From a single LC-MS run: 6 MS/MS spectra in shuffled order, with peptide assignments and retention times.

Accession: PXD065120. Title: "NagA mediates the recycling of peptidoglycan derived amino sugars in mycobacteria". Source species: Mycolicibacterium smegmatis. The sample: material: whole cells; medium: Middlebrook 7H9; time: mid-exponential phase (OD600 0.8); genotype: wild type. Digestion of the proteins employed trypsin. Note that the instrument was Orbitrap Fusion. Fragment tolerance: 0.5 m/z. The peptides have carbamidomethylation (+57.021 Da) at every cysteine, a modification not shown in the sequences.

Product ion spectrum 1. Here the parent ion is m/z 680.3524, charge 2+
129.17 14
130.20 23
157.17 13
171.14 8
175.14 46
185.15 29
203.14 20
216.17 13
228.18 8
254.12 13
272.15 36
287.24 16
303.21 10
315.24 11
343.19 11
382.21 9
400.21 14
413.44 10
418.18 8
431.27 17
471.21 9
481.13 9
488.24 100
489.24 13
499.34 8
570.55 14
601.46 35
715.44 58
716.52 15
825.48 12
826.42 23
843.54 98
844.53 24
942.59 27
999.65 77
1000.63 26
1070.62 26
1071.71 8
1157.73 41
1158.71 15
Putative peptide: TTSAGVQNIGGAQR
Posterior probability: 99%
Not ruled out: nothing close
Annotated peaks: y2 = 303.21, y4 = 431.27, y5 = 488.24, y6 = 601.46, y7 = 715.44, y8 = 843.54, y9 = 942.59, y10 = 999.65, y11 = 1070.62, y12 = 1157.73, b2 = 203.14, b5 = 418.18, y1-H2O = 157.17, y5-NH3 = 471.21, y8-H2O = 825.48, y8-NH3 = 826.42, y12-H2O^2 = 570.55, b2-H2O = 185.15, b3-H2O = 272.15, b4-H2O = 343.19, b5-H2O = 400.21, b6-H2O = 499.34, y1 or a2 = 175.14, y5 M+1 = 489.24, y7 M+1 = 716.52, y8 M+1 = 844.53, y10 M+1 = 1000.63, y11 M+1 = 1071.71, y12 M+1 = 1158.71
RT: 25.1 min

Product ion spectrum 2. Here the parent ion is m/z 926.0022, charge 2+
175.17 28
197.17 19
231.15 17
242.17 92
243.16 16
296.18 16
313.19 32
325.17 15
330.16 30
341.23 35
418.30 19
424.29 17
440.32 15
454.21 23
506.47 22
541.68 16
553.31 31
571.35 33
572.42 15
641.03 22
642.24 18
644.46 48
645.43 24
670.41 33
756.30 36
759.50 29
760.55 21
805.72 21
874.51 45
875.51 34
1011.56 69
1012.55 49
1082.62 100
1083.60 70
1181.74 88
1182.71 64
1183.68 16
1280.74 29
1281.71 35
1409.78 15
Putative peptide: AGLVTEVVAHDDLLTAAR
Posterior probability: 99%
Not ruled out: nothing close
Annotated peaks: y1 = 175.17, y4 = 418.30, y6 = 644.46, y7 = 759.50, y8 = 874.51, y9 = 1011.56, y9^2 = 506.47, y10 = 1082.62, y10^2 = 541.68, y11 = 1181.74, y12 = 1280.74, y12^2 = 641.03, y13 = 1409.78, y14^2 = 756.30, y15^2 = 805.72, b3 = 242.17, b4 = 341.23, b6 = 571.35, b7 = 670.41, b5-H2O = 424.29, b6-H2O = 553.31, b6 M+1 = 572.42, y6 M+1 = 645.43, y9 M+1 = 1012.55, y10 M+1 = 1083.60, y11 M+1 = 1182.71
RT: 75.0 min

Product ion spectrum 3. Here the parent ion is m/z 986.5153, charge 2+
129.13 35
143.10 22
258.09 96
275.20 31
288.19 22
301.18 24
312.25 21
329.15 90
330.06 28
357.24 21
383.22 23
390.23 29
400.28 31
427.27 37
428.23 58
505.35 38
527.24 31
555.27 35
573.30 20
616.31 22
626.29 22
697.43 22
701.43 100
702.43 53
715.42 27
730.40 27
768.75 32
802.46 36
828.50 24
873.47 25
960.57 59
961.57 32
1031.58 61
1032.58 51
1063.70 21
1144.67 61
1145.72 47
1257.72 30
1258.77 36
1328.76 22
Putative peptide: AADAVSEALLASATPVDDKK
Posterior probability: 99%
Not ruled out: nothing close
Annotated peaks: y2 = 275.20, y3 = 390.23, y4 = 505.35, y6 = 701.43, y7 = 802.46, y8 = 873.47, y9 = 960.57, y10 = 1031.58, y11 = 1144.67, y11^2 = 573.30, y12 = 1257.72, y13 = 1328.76, b2 = 143.10, b3 = 258.09, b4 = 329.15, b5 = 428.23, b8 = 715.42, b9 = 828.50, y1-H2O = 129.13, b7-H2O = 626.29, b8-H2O = 697.43, a4 = 301.18, a5 = 400.28, a7 = 616.31, y6 M+1 = 702.43, y9 M+1 = 961.57, y11 M+1 = 1145.72
RT: 64.3 min

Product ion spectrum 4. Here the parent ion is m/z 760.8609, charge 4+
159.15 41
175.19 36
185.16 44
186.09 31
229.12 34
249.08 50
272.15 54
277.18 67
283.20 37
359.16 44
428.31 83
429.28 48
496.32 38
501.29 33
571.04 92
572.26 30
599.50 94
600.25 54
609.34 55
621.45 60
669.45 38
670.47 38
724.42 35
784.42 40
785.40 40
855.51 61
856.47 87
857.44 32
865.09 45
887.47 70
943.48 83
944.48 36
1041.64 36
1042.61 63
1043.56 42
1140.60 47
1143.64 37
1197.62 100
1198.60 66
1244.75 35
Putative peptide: SHM(+15.99)EVLDDLNAAGFGNGVGPGVYDIHSPR
Posterior probability: 99%
Not ruled out: nothing close
Annotated peaks: y1 = 175.19, y2 = 272.15, y3 = 359.16, y4 = 496.32, y5 = 609.34, y6 = 724.42, y7 = 887.47, y9 = 1043.56, y10 = 1140.60, y11 = 1197.62, y11^2 = 599.50, y17^2 = 865.09, b4 = 501.29, b5 = 600.25, b8 = 943.48, b11^2 = 621.45, b8 M+1 = 944.48, y11 M+1 = 1198.60
RT: 77.1 min

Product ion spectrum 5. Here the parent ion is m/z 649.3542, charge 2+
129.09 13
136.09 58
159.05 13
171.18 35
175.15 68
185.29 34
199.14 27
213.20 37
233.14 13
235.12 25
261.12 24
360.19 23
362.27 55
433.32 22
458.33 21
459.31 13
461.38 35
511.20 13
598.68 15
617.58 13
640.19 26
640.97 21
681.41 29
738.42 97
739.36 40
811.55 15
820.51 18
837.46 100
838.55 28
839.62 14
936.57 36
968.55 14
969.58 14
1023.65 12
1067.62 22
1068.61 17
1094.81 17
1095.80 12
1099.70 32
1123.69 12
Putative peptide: TPYVVGGLQHAR
Posterior probability: 99%
Not ruled out: nothing close
Annotated peaks: y1 = 175.15, y4 = 511.20, y6 = 681.41, y7 = 738.42, y8 = 837.46, y9 = 936.57, y10 = 1099.70, b2 = 199.14, b3 = 362.27, b4 = 461.38, b11 = 1123.69, y8-NH3 = 820.51, a2 = 171.18, a4 = 433.32, prec-H2O^2 = 640.19, Y immonium = 136.09, y7 M+1 = 739.36, y8 M+1 = 838.55
RT: 31.5 min

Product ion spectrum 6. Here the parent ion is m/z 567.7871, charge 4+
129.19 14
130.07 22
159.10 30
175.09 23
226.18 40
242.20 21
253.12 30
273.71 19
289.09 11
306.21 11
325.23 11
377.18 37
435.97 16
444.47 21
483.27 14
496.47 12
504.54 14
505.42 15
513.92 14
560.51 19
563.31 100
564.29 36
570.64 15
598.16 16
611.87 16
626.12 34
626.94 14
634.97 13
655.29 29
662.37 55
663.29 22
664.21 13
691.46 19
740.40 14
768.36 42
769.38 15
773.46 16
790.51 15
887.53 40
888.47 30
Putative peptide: DHDTEGLKIQIMPQVWAMR
Posterior probability: 99%
Not ruled out: nothing close
Annotated peaks: y1 = 175.09, y2 = 306.21, y3 = 377.18, y4 = 563.31, y5 = 662.37, y6 = 790.51, y7 = 887.53, y7^2 = 444.47, b2 = 253.12, b5 = 598.16, b6 = 655.29, b7 = 768.36, b9^2 = 505.42, b11^2 = 626.12, b12^2 = 691.46, b9-H2O^2 = 496.47, b10-H2O^2 = 560.51, W immonium = 159.10, y4 M+1 = 564.29, y5 M+1 = 663.29, b7 M+1 = 769.38
RT: 86.6 min